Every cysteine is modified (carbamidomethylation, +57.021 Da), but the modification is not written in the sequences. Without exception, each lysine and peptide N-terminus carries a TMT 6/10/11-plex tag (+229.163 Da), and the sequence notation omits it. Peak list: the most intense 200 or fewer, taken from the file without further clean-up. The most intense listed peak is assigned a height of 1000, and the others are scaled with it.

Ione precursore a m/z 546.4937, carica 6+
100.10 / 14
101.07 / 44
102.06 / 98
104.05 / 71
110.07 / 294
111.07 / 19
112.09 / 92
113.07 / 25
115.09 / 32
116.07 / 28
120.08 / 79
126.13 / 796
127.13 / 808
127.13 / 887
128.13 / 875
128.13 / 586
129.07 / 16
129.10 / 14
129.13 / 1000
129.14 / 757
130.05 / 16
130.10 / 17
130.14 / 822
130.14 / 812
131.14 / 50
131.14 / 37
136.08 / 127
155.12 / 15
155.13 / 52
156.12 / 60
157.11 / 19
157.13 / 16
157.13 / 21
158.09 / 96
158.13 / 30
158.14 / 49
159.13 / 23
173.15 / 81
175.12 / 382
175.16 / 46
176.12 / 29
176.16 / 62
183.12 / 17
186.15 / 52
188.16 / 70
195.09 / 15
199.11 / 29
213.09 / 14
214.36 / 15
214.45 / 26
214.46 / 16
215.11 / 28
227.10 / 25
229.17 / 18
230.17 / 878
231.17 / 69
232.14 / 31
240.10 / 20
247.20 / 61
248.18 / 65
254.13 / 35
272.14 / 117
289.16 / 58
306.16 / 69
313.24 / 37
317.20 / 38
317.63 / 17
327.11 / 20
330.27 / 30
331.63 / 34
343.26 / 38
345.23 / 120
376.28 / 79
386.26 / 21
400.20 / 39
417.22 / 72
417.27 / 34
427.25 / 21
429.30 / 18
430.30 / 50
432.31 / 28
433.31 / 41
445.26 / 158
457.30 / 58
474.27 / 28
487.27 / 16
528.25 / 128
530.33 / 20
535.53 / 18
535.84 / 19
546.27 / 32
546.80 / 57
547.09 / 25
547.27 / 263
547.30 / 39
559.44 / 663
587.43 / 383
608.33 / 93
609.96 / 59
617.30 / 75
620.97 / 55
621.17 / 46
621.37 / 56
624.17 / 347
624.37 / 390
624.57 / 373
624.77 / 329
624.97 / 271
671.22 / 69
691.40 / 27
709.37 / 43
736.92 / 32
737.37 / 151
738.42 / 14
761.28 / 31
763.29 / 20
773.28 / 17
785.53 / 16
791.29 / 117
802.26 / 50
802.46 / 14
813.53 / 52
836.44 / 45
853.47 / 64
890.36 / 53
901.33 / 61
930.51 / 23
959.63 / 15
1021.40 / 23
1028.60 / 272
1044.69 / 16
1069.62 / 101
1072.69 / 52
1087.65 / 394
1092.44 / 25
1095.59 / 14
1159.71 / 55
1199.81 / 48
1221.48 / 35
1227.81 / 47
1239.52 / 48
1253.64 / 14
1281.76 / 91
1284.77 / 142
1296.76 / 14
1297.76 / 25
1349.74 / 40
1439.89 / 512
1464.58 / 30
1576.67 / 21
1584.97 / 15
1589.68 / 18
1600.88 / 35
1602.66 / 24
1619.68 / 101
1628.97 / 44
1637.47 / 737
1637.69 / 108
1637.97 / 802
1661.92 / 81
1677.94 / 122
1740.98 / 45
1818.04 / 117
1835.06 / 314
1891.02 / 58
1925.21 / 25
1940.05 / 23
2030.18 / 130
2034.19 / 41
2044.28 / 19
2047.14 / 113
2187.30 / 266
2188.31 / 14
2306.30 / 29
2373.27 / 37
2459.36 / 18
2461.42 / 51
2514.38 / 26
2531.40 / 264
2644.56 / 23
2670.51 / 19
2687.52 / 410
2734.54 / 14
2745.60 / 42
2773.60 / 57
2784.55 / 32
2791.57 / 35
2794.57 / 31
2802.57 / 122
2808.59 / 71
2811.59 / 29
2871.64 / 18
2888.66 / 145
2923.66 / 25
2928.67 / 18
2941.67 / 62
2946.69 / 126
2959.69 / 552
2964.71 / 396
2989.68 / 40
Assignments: y1 +R = 175.12; y2 +G = 232.14; y3 +L = 345.23; y4 +E = 474.27; y7 +QKQ = 1087.65; y9 +FD = 1349.74; y11 +QK = 1835.06; y13 +PD = 2047.14; y15 +GK = 2461.42; y17 +PE = 2687.52; b1 +K = 587.43; b3 +PE = 813.53; b5 +GK = 1227.81; b7 +PD = 1439.89; b9 +QK = 1925.21; b11 +FD = 2187.30; y1-H2O = 157.11; y1-NH3 = 158.09; y2-NH3 = 215.11; y11-NH3 = 1818.04; y17-NH3 = 2670.51; a1 = 559.44; a3 = 785.53; a5 = 1199.81; precursor++ = 1637.47; internal PEGKPD = 853.47; imm(Q) = 101.07; imm(E) = 102.06; imm(R-NH3) = 112.09; imm(F) = 120.08; tag ion = 230.17; reporter ion = 126.13; reporter ion = 127.13; reporter ion = 127.13; reporter ion = 128.13; reporter ion = 128.13; reporter ion = 129.13; reporter ion = 129.14; reporter ion = 130.14; reporter ion = 130.14; reporter ion = 131.14; reporter ion = 131.14; y1 isotope = 176.12; tag ion isotope = 231.17; precursor++ isotope = 1637.97; b11 isotope = 2188.31
Proposed sequence: KPEGKPDQKFDQKQELGR (90%)
Modifications: only the fixed ones
Monoisotopic mass: 3272.9219 Da
Matched intensity: 59%
Order not fixed by the main ion series: P2-E3, G4-K5, P6-D7, Q8-K9, F10-D11, Q12-Q14

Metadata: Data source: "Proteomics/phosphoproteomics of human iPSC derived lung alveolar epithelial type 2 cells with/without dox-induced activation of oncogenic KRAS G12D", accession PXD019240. The sample was prepared from Homo sapiens. Conditions of this sample: strain: iPSC line with NKX2-1 GFP and SFTPC tdTomato reporters; material: iPSC-derived alveolar epithelial type 2 cells; genotype: doxycycline-inducible KRAS G12D in AAVS1; extract: whole proteome; tmt mix: doxycycline vs vehicle. Protease used: trypsin. The instrument used was Q Exactive HF-X. Multiply charged fragments may be listed at their singly charged m/z, since the data were charge-deconvoluted.